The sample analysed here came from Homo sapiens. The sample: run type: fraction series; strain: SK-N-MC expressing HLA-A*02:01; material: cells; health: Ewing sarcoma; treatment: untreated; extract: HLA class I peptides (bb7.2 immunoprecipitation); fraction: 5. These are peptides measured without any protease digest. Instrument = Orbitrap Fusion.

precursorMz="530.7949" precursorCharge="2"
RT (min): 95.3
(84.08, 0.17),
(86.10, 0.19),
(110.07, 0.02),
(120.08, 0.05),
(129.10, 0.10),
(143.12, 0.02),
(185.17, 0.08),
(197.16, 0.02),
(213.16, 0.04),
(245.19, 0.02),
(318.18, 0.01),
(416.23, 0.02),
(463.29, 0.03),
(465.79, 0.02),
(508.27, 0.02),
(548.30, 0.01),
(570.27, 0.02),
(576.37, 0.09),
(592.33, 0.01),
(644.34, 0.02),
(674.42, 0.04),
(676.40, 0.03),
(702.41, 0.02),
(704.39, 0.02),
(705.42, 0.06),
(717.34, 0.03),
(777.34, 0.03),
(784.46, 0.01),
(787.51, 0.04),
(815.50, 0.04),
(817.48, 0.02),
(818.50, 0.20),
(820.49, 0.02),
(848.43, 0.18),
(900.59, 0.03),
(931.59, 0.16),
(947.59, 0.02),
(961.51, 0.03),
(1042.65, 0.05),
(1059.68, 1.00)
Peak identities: y3 +HFL at 416.23 | y5 +VE at 644.34 | y7 +GF at 848.43 | y8 +L at 961.51 | b2 +VL at 213.16 | a2 at 185.17 | internal-LGF at 318.18 | imm L/I at 86.10 | imm H at 110.07 | imm F at 120.08
Match: VLGFVEHFL, probability 99%
PTMs: none
Monoisotopic mass: 1059.5753 Da
Mass error: -0.1 ppm
Share of listed intensity explained: 22%
Cleavages seen: 4 of 8